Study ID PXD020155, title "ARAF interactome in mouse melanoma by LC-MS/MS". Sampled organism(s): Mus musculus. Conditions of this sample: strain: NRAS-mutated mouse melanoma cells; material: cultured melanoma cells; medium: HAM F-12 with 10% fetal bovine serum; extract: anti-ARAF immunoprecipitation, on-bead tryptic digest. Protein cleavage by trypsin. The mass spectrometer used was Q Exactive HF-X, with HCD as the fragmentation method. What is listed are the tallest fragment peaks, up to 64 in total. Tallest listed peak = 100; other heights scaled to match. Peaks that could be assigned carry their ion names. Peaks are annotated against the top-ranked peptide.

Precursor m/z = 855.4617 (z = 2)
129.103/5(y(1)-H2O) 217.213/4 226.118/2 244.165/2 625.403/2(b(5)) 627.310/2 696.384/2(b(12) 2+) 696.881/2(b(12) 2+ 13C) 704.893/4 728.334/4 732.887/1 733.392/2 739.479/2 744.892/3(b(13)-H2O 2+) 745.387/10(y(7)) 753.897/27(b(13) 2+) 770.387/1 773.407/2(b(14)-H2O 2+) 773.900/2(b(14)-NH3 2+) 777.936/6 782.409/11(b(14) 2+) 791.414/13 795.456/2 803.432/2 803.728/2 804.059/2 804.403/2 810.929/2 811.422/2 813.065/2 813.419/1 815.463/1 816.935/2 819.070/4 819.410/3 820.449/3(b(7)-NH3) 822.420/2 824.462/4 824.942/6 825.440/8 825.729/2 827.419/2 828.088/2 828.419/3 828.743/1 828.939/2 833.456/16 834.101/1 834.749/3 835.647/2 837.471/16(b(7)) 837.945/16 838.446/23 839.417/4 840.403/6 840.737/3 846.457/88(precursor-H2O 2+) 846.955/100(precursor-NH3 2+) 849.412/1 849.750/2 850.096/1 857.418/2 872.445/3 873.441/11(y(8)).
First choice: RVGRRPDQQLQGDGK
Assignment confidence: 90%
Also possible: none
Mods: none; Calculated mass: 1708.9081 Da; Precursor error: +0.4 ppm; Share of listed intensity explained: 61%; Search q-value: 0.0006